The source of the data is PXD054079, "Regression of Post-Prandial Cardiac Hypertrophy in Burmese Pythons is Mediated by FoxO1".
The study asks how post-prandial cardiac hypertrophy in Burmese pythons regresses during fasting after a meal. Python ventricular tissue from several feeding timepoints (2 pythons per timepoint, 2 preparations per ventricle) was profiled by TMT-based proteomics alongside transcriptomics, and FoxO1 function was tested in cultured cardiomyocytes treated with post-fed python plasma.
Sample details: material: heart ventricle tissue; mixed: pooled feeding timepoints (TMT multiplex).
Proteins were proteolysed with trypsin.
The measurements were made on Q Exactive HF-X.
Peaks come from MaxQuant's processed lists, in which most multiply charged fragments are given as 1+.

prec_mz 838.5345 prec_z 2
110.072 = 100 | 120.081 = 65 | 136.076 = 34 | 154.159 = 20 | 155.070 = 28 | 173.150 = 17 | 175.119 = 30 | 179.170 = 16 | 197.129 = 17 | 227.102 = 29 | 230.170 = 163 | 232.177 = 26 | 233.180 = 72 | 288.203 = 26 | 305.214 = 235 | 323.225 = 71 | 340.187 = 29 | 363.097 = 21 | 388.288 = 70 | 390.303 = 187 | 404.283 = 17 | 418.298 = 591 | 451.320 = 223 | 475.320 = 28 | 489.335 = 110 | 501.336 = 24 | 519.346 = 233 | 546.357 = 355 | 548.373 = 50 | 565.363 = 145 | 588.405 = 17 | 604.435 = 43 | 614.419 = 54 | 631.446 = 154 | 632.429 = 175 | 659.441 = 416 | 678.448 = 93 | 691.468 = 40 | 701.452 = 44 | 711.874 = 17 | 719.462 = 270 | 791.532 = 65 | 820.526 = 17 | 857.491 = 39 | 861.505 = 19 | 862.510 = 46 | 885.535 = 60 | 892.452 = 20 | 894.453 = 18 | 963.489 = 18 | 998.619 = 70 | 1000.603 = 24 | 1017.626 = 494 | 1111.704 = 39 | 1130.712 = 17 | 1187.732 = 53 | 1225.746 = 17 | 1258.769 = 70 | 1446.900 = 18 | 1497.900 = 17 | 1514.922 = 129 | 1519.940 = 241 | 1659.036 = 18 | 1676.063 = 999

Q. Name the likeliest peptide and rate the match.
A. [TMTpro]-LAGIPELLNK[TMTpro]
Confidence in the match: almost certain, 99%
Lower-ranked matches: n/a

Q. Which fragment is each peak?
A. 451.320 = y1, 565.363 = y2, 678.448 = y3, 791.532 = y4, 1017.626 = y6, 1130.712 = y7, 1187.732 = y8, 1258.769 = y9, 418.298 = b1, 489.335 = b2, 546.357 = b3, 659.441 = b4, 885.535 = b6, 998.619 = b7, 1111.704 = b8, 1225.746 = b9, 1000.603 = y6-NH3, 390.303 = a1, 631.446 = a4, 1676.063 = precursor, 227.102 = int(PE), 340.187 = int(IPE), 305.214 = cleaved tag

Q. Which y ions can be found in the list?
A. y1, y2, y3, y4, y6, y7, y8 and y9.

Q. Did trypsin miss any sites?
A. The peptide contains none.